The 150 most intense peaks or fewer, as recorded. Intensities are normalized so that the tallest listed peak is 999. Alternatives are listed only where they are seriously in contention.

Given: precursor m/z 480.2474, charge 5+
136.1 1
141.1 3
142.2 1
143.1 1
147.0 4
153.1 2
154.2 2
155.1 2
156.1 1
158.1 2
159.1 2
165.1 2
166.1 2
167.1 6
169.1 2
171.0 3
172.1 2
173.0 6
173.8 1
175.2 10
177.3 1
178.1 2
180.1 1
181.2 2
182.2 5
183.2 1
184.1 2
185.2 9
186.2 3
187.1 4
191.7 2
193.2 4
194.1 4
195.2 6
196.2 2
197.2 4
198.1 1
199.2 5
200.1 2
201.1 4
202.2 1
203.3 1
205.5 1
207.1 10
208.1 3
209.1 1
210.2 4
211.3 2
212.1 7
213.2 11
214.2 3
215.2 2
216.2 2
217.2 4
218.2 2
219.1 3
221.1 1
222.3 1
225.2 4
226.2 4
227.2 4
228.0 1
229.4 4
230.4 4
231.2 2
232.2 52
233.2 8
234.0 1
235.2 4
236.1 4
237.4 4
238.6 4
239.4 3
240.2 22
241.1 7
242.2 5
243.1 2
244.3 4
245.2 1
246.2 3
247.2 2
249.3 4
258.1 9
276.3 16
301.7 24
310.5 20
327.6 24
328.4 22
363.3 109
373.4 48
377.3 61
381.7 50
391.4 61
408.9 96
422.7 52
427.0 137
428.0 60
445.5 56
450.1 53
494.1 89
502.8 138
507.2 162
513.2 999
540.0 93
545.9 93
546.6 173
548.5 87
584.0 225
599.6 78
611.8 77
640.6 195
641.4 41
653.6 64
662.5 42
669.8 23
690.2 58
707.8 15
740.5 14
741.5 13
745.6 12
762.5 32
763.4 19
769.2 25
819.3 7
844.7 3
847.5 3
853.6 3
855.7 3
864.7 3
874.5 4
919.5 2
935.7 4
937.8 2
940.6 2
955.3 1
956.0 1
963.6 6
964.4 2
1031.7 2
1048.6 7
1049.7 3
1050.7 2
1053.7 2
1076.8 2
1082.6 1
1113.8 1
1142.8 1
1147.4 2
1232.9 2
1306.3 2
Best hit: FKDPNC(cam)VGTVLASRPH(cam)TLDGR
Est. probability: 40%
Runners-up: FKDPNC(cam)VGTVLASRPHTLD(cam)GR - 30%; none of these - 30%
Labelled peaks for the leading candidate:
232.2 y2
427.0 y7²⁺
584.0 y10²⁺
640.6 y11²⁺
690.2 y12²⁺
494.1 y13³⁺
769.2 y14²⁺
513.2 y14³⁺
599.6 y16³⁺
669.8 y18³⁺
391.4 b3
301.7 b5²⁺
762.5 b6
381.7 b6²⁺
507.2 y14-H2O³⁺
363.3 a3
548.5 y9²⁺ or b15³⁺
763.4 b6 M+1

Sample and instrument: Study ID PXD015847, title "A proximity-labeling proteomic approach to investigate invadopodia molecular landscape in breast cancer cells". organism=Homo sapiens. BioID proximity biotinylation was used to map the in-cell neighbours of the invadopodia protein Tks5 in MDA-MB-231 breast cancer cells seeded on gelatin. Biotinylated proteins captured from cells expressing full-length Tks5-BirA*, PX-domain-deleted Tks5-BirA* (short form, not localized to invadopodia) or BirA* alone were compared by label-free quantification, with biological duplicates each injected three times. The sample: strain: MDA-MB-231; material: cells; extract: avidin pulldown of biotinylated proteins. For digestion, trypsin was used. Acquired on LTQ Orbitrap Velos. MS2 resolution: low (0.5 m/z tolerance).